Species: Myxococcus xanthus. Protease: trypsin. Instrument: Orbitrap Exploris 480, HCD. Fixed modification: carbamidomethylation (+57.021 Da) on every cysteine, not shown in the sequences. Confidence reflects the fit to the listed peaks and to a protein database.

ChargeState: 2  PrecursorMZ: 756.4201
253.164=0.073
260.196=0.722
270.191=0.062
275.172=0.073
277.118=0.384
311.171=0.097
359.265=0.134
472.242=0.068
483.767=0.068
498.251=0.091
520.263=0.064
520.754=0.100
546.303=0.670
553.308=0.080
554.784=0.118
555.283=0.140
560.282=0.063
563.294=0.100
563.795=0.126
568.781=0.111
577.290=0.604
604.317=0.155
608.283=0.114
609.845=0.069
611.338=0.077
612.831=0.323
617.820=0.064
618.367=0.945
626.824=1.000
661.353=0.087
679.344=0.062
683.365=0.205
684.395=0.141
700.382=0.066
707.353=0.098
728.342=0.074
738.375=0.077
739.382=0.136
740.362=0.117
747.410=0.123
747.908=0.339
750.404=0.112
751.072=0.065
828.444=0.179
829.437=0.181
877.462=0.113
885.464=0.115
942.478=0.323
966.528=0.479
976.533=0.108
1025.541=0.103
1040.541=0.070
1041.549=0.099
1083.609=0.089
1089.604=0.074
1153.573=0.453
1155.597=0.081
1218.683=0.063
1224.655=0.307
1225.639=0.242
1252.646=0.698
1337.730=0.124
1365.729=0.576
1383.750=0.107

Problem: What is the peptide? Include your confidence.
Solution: FEIRPGQGGPNVLK
Estimated confidence: firm

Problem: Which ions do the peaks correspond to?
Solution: 260.196 = y2 | 359.265 = y3 | 684.395 = y7 | 966.528 = y10 | 483.767 = y10++ | 618.367 = y12++ | 277.118 = b2 | 546.303 = b4 | 700.382 = b6 | 828.444 = b7 | 885.464 = b8 | 942.478 = b9 | 520.263 = b10++ | 1153.573 = b11 | 577.290 = b11++ | 1252.646 = b12 | 626.824 = b12++ | 1365.729 = b13 | 683.365 = b13++ | 553.308 = y11-NH3++ | 1218.683 = y12-NH3 | 609.845 = y12-NH3++ | 568.781 = b11-NH3++ | 617.820 = b12-H2O++ | 1224.655 = a12 | 1337.730 = a13 | 747.410 = precursor-H2O++ | 747.908 = precursor-NH3++ | 270.191 = IR internal | 311.171 = PNV internal

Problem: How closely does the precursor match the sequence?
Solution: Using the theoretical m/z of 756.4201, one obtains an error of 0.0 ppm.

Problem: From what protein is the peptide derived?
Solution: 1,4-alpha-glucan branching enzyme GlgB (glgB, Q1D654), residues 192 to 205.

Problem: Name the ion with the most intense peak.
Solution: The peak at m/z 626.824 belongs to b12++, i.e. the first 12 residues (FEIRPGQGGPNV), charge 2+.